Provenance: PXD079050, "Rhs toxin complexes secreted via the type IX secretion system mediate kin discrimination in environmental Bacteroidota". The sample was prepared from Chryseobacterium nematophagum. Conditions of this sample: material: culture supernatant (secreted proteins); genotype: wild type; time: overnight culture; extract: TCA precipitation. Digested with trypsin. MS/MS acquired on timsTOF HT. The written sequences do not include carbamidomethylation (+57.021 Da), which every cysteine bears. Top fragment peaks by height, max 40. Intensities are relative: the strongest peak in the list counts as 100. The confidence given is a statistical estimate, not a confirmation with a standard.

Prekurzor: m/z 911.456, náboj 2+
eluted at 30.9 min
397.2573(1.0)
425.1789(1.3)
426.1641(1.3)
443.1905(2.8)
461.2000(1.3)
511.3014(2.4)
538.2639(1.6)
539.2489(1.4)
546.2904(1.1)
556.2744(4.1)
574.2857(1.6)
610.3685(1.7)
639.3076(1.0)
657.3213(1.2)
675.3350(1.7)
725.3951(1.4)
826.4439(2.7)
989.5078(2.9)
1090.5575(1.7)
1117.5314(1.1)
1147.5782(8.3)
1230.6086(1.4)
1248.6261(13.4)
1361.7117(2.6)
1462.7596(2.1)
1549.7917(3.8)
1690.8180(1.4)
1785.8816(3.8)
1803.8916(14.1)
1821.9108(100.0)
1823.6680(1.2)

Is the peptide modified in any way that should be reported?
None.

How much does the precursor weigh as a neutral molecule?
(m/z − 1.00728) × 2 = 1820.897 Da.

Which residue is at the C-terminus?
Leucine or isoleucine (L/I)

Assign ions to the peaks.
397.26 y3, 511.30 y4, 610.37 y5, 725.40 y6, 826.44 y7, 989.51 y8, 1090.56 y9, 1147.58 y10, 1248.63 y11, 1361.71 y12, 1462.76 y13, 1549.79 y14, 461.20 b5, 574.29 b6, 675.34 b7, 1690.82 b16, 1230.61 y11-H2O, 443.19 b5-H2O, 556.27 b6-H2O, 657.32 b7-H2O, 546.29 a6, 1821.91 prec

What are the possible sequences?
1) NGTSTITGTYTDVNHKL (prob. 0.99)

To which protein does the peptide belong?
LVIVD repeat-containing protein (D1632_05215, A0A3M7LEA9), residues 541 to 557; number of other genes with the same peptide: 1.

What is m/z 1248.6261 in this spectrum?
At m/z 1248.6261: y11, corresponding to the last 11 residues (TGTYTDVNHKL), charge 1+.

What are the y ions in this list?
y3, y4, y5, y6, y7, y8, y9, y10, y11, y12, y13 and y14.

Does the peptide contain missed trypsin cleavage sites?
Yes: after K16 (1 in all).